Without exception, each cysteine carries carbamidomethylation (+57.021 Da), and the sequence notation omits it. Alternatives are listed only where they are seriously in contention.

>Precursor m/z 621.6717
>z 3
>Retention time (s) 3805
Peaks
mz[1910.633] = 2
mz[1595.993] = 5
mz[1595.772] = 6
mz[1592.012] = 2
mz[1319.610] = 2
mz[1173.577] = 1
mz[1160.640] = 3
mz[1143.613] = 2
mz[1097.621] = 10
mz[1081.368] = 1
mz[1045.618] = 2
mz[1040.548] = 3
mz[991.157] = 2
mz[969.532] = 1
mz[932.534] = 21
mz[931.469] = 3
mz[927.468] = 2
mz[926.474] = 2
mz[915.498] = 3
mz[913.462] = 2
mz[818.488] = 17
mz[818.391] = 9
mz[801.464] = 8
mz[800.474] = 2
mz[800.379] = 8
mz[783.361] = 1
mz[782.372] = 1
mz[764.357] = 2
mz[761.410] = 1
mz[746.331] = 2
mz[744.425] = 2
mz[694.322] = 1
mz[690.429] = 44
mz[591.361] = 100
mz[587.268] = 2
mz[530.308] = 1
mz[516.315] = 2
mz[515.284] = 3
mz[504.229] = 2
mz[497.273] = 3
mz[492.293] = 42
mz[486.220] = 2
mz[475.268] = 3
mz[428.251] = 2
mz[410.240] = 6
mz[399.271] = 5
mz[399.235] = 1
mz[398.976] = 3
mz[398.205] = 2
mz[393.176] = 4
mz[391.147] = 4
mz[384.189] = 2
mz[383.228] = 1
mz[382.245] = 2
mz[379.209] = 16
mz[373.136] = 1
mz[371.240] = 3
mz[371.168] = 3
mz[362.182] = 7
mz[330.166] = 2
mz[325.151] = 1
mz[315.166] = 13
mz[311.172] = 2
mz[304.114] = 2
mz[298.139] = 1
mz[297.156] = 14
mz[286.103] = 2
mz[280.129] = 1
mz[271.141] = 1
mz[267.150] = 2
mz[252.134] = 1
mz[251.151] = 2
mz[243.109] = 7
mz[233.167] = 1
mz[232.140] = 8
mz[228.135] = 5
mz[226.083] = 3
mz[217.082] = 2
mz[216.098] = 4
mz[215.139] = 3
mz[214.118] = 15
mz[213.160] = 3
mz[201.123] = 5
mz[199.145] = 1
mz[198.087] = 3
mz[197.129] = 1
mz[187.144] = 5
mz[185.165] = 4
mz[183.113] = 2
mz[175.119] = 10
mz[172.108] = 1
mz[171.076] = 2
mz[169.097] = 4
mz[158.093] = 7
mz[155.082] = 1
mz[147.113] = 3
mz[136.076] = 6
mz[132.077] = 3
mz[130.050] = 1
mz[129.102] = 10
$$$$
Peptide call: VNTLSSTDINQVVLFGR
P(correct): 0.99
Modified residues: none | Chemical formula: C81H135N23O27 | Bonds covered: 14 of 16 | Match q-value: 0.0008 | Peptide ends: one end was not made by the enzyme | Order not shown by the fragments: V1-N2, S6-T7
Peak identities: 158.09 -> y1-NH3; 175.12 -> y1; 183.11 -> internal LS-H2O; 185.17 -> internal VL-CO; 187.14 -> internal TL-CO; 197.13 -> internal TL-H2O; 198.09 -> internal NT-H2O; 199.15 -> internal VV; 201.12 -> internal LS; 213.16 -> internal VL; 214.12 -> b2; 215.14 -> internal TL; 216.10 -> internal NT; 217.08 -> internal TD; 228.14 -> internal IN; 232.14 -> y2; 243.11 -> internal NQ; 286.10 -> internal STD-H2O; 297.16 -> b3-H2O; 298.14 -> b3-NH3; 304.11 -> internal STD; 315.17 -> b3; 330.17 -> internal TDI; 362.18 -> y3-NH3; 379.21 -> y3; 391.15 -> internal SSTD; 410.24 -> b4-H2O; 428.25 -> b4; 475.27 -> y4-NH3; 492.29 -> y4; 497.27 -> b5-H2O; 515.28 -> b5; 591.36 -> y5; 690.43 -> y6; 800.38 -> b8-H2O; 801.46 -> y7-NH3; 818.39 -> b8; 818.49 -> y7; 913.46 -> b9-H2O; 915.50 -> y8-NH3; 931.47 -> b9; 932.53 -> y8; 1045.62 -> y9; 1143.61 -> y10-NH3; 1160.64 -> y10; 1173.58 -> b11

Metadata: Organism of origin: Schistosoma mansoni. Experimental condition: material: esophageal fragment; time: adult, 45 days after mouse infection. Peptides were generated by digestion with trypsin.